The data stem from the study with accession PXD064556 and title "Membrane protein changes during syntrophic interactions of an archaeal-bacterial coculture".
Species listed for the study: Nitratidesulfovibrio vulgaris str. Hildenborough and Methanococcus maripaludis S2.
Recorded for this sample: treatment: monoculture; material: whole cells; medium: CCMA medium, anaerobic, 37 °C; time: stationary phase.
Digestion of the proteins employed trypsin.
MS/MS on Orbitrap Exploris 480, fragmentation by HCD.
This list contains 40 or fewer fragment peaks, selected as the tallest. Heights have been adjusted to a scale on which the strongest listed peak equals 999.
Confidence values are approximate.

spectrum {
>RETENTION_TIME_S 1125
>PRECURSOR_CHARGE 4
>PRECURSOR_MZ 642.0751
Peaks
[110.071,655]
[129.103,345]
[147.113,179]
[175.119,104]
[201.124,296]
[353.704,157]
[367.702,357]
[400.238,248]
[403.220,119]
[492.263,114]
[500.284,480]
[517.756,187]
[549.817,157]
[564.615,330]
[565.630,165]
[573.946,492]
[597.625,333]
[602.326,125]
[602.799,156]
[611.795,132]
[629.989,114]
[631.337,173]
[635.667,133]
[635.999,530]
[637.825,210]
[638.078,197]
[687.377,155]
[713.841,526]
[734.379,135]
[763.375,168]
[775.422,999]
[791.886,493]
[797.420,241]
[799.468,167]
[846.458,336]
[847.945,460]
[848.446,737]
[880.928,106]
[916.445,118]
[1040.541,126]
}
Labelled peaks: y1 +K at 147.113; y7 at 775.422; y8 +A at 846.458; y9^2 +H at 492.263; y10 +G at 1040.541; y17^2 at 880.928; y18^2 +A at 916.445; b4 at 500.284; b6^2 +PH at 367.702; b7^2 +A at 403.220; b9^2 +ND at 517.756; b11^2 +TS at 611.795; b13^2 +FG at 713.841; b14^2 +V at 763.375; b15^2 +G at 791.886; b16^3 +H at 573.946; b17^3 +A at 597.625; y1-H2O at 129.103; internal-LS at 201.124; imm H at 110.071
Sequence: RTEIPHANDTSFGVGHAPLSTTEK
Posterior probability: 90%
Modifications: none
Theoretical neutral mass: 2564.2619 Da
Intensity explained: 58%
Cleavages seen: 11 of 23
Residues the ladder does not order: R1-I4, P5-H6, N8-D9, T10-S11, F12-G13, P18-E23